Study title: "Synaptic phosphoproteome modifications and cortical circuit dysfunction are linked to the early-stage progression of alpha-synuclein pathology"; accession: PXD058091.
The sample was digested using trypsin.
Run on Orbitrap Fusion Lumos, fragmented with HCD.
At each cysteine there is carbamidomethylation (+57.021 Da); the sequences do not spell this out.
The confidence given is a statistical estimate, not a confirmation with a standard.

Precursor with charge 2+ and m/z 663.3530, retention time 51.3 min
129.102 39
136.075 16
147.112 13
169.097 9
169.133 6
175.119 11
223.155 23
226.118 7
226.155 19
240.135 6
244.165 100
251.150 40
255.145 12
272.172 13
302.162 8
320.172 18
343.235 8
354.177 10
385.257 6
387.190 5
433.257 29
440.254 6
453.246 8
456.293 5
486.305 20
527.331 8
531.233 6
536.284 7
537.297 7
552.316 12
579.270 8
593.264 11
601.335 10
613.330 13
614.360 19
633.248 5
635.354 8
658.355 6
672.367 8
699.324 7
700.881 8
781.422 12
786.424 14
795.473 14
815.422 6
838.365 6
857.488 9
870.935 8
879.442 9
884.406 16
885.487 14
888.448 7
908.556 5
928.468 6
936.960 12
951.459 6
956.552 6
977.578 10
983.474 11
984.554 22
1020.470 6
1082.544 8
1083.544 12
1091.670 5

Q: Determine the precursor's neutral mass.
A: That works out to 1324.691 Da: (m/z − 1.00728) × 2.

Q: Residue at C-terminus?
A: It is lysine (K).

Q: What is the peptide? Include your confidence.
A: HLS(ph)LPAGQVVPK
How sure: 99%
Also possible: n/a

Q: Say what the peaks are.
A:
147.112 → y_1
244.165 → y_2
343.235 → y_3
795.473 → y_8
908.556 → y_9
251.150 → b_2
531.233 → b_4
699.324 → b_6
884.406 → b_8
983.474 → b_9
1082.544 → b_10
129.102 → y_1-H2O
226.155 → y_2-H2O
977.578 → y_10-H3PO4
320.172 → b_3-H3PO4
433.257 → b_4-H3PO4
786.424 → b_8-H3PO4
885.487 → b_9-H3PO4
223.155 → a_2
614.360 → parent-H3PO4 2+
169.097 → internal PA
226.118 → internal PAG
354.177 → internal PAGQ
453.246 → internal PAGQV
552.316 → internal PAGQVV

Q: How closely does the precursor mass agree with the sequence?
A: m/z calculated: 663.3525. Resulting error: +0.8 ppm.